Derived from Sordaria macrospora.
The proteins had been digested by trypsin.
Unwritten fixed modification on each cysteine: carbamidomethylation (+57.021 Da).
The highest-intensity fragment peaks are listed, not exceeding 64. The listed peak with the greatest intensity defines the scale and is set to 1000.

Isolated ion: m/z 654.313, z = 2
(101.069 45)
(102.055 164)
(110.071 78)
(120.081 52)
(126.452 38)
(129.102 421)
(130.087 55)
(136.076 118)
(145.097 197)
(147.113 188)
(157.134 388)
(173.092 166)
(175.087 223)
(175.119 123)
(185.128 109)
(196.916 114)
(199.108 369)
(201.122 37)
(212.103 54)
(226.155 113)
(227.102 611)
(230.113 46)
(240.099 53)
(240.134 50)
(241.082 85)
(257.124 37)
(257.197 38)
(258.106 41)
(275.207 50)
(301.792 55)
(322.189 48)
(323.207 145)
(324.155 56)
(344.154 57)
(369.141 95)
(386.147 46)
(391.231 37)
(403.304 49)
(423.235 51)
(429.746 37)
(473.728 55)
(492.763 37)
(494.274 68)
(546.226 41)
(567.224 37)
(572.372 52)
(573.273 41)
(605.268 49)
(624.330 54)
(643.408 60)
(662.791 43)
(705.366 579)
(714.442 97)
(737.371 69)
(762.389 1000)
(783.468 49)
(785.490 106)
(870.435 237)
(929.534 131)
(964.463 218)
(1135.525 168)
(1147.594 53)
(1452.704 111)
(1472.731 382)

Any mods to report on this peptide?
Yes, it bears oxidation on W5.

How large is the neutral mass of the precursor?
(m/z − 1.00728) × 2 = 1306.611 Da.

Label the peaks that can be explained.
{"120.081": "imm F", "145.097": "a2", "173.092": "b2", "175.119": "y1", "212.103": "b3-18", "230.113": "b3", "322.189": "y2", "344.154": "b4", "423.235": "y3", "473.728": "y8-18^2", "494.274": "y4", "546.226": "b5", "705.366": "y6", "762.389": "y7", "964.463": "y8", "1135.525": "y10"}

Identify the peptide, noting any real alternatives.
TAGNW[+15.9949]GPNATFR
Est. probability: 0.90
Runners-up: none close

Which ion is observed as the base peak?
The ion y7 accounts for m/z 762.389: the last 7 residues (GPNATFR), charge 1+.

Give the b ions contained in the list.
b2, b3, b4 and b5.